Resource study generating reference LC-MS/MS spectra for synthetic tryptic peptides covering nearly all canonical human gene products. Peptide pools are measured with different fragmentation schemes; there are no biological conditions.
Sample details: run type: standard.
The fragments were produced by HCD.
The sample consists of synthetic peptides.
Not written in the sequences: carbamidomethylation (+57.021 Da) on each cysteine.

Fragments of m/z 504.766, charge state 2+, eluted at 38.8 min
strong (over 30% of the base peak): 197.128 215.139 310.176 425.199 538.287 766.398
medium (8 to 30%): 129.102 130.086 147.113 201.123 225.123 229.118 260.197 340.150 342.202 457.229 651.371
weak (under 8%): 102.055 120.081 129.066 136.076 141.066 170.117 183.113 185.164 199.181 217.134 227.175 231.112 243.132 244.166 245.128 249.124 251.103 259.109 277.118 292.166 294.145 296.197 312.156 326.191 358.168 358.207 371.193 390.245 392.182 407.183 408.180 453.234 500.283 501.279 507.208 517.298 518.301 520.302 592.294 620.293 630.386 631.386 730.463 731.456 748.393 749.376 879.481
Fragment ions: 102.055 (a1) | 129.102 (y1-H2O) | 130.086 (y1-NH3) | 136.076 (imm Y) | 147.113 (y1) | 199.181 (LI-CO internal) | 201.123 (LD-CO internal) | 215.139 (a2) | 225.123 (b2-H2O) | 227.175 (LI internal) | 229.118 (LD internal) | 243.132 (b2) | 292.166 (y2-H2O) | 310.176 (y2) | 326.191 (y5(2+)) | 340.150 (b3-H2O) | 342.202 (LDL internal) | 392.182 (IDY internal) | 408.180 (y3-NH3) | 425.199 (y3) | 453.234 (b4-H2O) | 457.229 (DLID internal) | 538.287 (y4) | 651.371 (y5) | 748.393 (y6-H2O) | 749.376 (y6-NH3) | 766.398 (y6) | 879.481 (y7)
Peptide call: ELDLIDYK [confident]
Mods: none | Elemental formula: C46H73N9O16 | Matched intensity: 76% | Backbone bonds with an ion: 7 of 7 | Measured neutral mass: 1007.517 Da | Order not fixed by the main ion series: none